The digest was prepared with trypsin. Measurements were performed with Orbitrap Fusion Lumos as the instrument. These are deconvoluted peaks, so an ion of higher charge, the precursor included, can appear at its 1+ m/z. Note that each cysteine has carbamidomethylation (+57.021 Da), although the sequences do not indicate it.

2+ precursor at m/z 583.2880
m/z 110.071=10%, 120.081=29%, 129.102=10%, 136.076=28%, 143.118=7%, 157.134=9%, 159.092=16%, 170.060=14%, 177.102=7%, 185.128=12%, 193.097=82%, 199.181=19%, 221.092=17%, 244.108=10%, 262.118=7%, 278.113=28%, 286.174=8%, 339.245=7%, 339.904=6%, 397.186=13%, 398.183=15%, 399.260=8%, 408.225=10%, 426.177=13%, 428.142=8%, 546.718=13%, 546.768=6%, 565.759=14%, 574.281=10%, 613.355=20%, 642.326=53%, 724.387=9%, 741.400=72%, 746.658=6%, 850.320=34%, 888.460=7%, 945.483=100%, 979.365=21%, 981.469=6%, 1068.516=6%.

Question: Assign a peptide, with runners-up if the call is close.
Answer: GYGFVSFFNK [confident, 99%]

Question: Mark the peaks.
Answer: 120.081 (F immonium), 129.102 (y1-H2O), 136.076 (Y immonium), 193.097 (a2), 221.092 (b2), 262.118 (internal FN), 278.113 (b3), 408.225 (y3), 574.281 (prec-H2O++), 642.326 (y5), 741.400 (y6), 888.460 (y7), 945.483 (y8)